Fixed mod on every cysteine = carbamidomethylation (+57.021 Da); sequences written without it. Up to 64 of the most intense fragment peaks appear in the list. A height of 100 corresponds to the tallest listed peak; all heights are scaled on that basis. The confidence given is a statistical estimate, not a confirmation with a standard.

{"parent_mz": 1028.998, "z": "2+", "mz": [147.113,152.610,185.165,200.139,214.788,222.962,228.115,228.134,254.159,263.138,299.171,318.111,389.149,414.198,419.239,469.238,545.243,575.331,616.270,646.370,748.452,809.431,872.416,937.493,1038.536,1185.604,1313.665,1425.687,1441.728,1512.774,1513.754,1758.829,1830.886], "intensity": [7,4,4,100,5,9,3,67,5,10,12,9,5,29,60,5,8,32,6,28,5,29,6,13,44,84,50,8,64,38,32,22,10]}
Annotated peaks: a2+ (200.139); b2+ (228.134); internal RP (254.159); y2+ (263.138); b3+ (299.171); internal ADM (318.111); internal ADMA (389.149); b4+ (414.198); y3+ (419.239); b5+ (545.243); y5+ (575.331); b6+ (616.270); y6+ (646.370); y7+ (809.431); y8+ (937.493); y9+ (1038.536); y10+ (1185.604); y11+ (1313.665); y12+ (1441.728); y13+ (1512.774); y15+ (1758.829)
First choice: NIADMAQQFTQYAGVRPF - confident, 99%
Calculated mass: 2055.9836 Da
Matched intensity: 88%
Cleavages seen: 14 of 17
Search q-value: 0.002

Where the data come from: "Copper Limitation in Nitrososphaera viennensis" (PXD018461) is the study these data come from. Taxonomy: Nitrososphaera viennensis EN76. Digestion of the proteins employed trypsin. The data come from Q Exactive Plus. Where isotope peaks gave a fragment's charge, it was converted to its singly charged m/z.